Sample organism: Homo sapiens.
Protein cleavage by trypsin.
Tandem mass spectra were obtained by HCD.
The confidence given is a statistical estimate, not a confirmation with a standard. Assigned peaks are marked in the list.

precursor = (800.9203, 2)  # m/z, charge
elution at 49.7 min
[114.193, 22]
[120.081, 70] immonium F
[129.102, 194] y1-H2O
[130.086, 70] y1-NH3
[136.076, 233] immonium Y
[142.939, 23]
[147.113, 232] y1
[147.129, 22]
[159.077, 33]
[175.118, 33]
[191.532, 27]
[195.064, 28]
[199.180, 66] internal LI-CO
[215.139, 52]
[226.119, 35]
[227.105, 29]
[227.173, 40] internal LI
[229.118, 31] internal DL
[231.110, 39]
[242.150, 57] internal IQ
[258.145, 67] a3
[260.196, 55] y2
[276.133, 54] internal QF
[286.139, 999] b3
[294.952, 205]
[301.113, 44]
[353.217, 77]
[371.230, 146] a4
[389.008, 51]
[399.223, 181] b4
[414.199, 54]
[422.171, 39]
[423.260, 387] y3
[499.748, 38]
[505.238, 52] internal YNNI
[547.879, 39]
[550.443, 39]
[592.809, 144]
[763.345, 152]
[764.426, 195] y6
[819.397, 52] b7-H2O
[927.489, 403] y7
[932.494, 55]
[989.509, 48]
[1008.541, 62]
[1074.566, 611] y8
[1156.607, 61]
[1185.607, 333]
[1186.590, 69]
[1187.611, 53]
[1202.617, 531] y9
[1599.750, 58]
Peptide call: GDLIQFYNNIYIK
Match confidence: very strong
Alternatives: none
Modified residues: none
Cleavages seen: 8 of 12